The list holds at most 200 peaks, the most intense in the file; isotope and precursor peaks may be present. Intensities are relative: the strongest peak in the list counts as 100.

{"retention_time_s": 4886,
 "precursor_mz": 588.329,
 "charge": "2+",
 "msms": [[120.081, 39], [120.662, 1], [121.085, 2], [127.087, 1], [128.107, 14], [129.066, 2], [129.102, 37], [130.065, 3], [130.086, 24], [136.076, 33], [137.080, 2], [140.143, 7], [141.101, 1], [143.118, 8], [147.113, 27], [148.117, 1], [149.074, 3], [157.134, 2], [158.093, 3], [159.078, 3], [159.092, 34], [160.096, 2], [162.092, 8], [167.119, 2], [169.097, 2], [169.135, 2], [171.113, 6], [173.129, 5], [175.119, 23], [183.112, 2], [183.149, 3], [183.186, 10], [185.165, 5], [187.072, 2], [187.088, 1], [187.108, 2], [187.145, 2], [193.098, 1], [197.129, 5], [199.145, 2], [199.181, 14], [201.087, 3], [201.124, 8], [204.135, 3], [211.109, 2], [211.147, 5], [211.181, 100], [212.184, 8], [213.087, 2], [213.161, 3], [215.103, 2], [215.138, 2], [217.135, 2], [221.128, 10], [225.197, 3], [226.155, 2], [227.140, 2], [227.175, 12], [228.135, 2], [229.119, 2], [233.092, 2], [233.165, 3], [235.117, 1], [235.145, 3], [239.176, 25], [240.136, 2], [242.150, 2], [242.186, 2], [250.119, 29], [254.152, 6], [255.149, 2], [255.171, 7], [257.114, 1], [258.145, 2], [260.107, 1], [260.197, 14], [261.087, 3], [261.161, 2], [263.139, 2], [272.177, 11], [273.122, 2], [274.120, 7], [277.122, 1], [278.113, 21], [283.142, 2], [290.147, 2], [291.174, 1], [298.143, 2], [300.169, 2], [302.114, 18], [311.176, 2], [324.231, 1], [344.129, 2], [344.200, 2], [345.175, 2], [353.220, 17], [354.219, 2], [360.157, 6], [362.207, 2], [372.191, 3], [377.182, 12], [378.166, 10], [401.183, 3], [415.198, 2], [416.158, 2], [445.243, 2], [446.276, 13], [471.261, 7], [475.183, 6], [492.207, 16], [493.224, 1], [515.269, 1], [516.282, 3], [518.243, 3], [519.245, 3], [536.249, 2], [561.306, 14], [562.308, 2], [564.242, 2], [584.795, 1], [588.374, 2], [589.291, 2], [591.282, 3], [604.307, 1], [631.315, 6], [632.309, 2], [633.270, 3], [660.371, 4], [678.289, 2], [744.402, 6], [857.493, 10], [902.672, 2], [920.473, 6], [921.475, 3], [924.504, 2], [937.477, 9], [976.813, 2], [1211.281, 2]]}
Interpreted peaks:
y1 +K	147.113
y2 +I	260.197
y3 +W	446.276
y4 +D	561.306
y5 +V	660.371
y7 +NY	937.477
b2 +(+26.02)-VL	239.176
b3 +N	353.220
b4 +Y	516.282
y1-H2O	129.102
y1-NH3	130.086
y2-H2O	242.186
a2	211.181
internal NYV	377.182
internal YVD	378.166
internal VDW	401.183
internal DWI	415.198
internal NYVD	492.207
internal YVDW	564.242
immonium Y	136.076
immonium W	159.092
immonium Y iso1	137.080
y1 iso1	148.117
immonium W iso1	160.096
a2 iso1	212.184
b3 iso1	354.219
y4 iso1	562.308
Candidates:
1. (+26.02)-VLNYVDWIK: 90%
Mods: an acetaldehyde adduct on the N-terminus
Calculated mass: 1174.6386 Da
Bond coverage: 7 of 8
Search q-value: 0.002
Observed mass: 1174.643 Da
Stretches of unproven order: V1-L2

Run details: Proteolysis: trypsin. Peptides were fragmented with HCD and the spectra were recorded on Q Exactive.